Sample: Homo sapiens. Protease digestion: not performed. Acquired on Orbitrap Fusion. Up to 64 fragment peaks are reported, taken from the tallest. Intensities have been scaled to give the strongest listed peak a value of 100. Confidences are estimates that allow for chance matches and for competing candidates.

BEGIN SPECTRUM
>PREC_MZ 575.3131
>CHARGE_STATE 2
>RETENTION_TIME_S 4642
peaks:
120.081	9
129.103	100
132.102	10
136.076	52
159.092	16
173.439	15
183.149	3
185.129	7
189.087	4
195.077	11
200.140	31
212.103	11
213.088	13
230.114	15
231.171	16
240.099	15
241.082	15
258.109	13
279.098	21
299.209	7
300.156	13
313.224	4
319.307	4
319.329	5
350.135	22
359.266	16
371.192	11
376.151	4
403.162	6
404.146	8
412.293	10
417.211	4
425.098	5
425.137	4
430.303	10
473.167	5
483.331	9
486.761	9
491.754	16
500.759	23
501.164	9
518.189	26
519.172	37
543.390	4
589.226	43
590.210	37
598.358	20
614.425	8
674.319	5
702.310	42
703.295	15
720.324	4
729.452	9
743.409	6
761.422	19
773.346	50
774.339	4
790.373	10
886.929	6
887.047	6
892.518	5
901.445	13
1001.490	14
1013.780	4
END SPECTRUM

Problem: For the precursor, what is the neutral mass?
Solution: 1148.612 Da, which is the difference m/z − 1.00728 multiplied by 2.

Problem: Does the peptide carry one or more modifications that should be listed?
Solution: None to report.

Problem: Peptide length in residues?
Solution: The peptide has 10 residues.

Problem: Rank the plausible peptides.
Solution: {"QEYDALAKVI": 0.99}

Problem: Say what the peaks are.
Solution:
* 136.076 = immonium Y
* 773.346 = b7-H2O
* 589.226 = b5-H2O
* 702.310 = b6-H2O
* 590.210 = b5-NH3
* 519.172 = b4-NH3
* 200.140 = internal AK
* 518.189 = b4-H2O
* 500.759 = b9-H2O++
* 350.135 = internal YDA
* 279.098 = internal YD
* 231.171 = y2
* 359.266 = y3
* 241.082 = b2-NH3
* 703.295 = b6-NH3
* 240.099 = b2-H2O
* 230.114 = a2
* 1001.490 = b9-NH3
* 258.109 = b2
* 901.445 = b8-H2O
* 300.156 = internal DAL
* 371.192 = internal DALA
* 430.303 = y4
* 412.293 = y4-H2O
* 132.102 = y1
* 729.452 = y7
* 404.146 = b3-NH3
* 614.425 = y6
* 185.129 = internal AL
* 299.209 = internal AKV
* 403.162 = b3-H2O
* 892.518 = y8
* 313.224 = internal LAK
* 543.390 = y5
* 774.339 = b7-NH3
* 720.324 = b6

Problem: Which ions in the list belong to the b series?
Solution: b2 and b6.

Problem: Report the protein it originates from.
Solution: THO complex subunit 7 (THOC7, Q6I9Y2), residues 117 to 126.